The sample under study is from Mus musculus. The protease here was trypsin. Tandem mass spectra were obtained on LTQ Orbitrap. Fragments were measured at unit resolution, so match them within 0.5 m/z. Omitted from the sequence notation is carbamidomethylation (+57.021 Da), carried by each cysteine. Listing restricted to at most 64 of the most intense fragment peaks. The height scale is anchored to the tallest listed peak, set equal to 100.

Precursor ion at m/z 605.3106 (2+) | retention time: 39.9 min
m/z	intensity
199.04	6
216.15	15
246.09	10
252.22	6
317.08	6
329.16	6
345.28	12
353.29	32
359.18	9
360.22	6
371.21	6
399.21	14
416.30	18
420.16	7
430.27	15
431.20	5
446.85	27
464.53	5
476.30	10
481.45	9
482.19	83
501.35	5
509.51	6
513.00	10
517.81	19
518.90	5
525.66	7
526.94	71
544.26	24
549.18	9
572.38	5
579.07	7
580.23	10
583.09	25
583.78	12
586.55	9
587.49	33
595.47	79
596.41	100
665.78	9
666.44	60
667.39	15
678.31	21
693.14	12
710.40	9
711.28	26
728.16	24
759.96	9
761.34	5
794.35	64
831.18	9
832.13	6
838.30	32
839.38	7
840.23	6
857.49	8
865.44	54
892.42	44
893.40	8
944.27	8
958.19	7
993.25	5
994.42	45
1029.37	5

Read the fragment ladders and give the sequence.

The neutral mass of the precursor (m/z 605.3106, 2+) is 1208.607 Da.

y series, C-terminal end first, starting from the mass of water plus a proton (19.018):
y(n) 252.22: +233.20 = a stretch of undetermined residues
y(n) 353.29: +101.07 = T
y(n) 482.19: +128.90 = E
y(n) 595.47: +113.28 = L/I
y(n) 666.44: +70.97 = A
y(n) 794.35: +127.91 = K/Q
y(n) 865.44: +71.09 = A
y(n) 994.42: +128.98 = E
Remainder from the last y ion to MH+: 215.19 = a gap, perhaps K/Q + S, or N + T

We read the b series from the N-terminus, starting from a proton (1.007):
b2 216.15: +215.14 = a gap, perhaps K/Q + S, or N + T
b3 345.28: +129.13 = E
b4 416.30: +71.02 = A
b5 544.26: +127.96 = K/Q
b(n) 857.49: +313.23 = a stretch of undetermined residues
b(n) 1029.37: +171.88 = a gap, perhaps A + T, or D + G
From the final b ion to the full peptide (MH+, water subtracted): 162.23 = a stretch of undetermined residues

The complement of y 252.22 lies 70.97 from b 1029.37: A

So far the sequence reads <215.14>EA(K/Q)ALETA<162.23>, with masses in place of the unread parts. I and L are not distinguished.

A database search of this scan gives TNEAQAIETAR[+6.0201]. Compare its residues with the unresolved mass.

TN weighs 215.091, for the gap of 215.14.
R[+6.0201] weighs 162.121, for the gap of 162.23.
Peptide mass: 1208.609 Da (calculated).

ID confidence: 0.99
Peak identities: 199.04 [b2-NH3] | 216.15 [b2] | 252.22 [y2] | 317.08 [a3] | 345.28 [b3] | 353.29 [y3] | 399.21 [b4-NH3] | 416.30 [b4] | 482.19 [y4] | 544.26 [b5] | 595.47 [y5] | 596.41 [p-H2O²⁺] | 666.44 [y6] | 667.39 [y6 iso1] | 710.40 [b7-H2O] | 711.28 [b7-NH3] | 794.35 [y7] | 857.49 [b8] | 865.44 [y8] | 994.42 [y9] | 1029.37 [b10]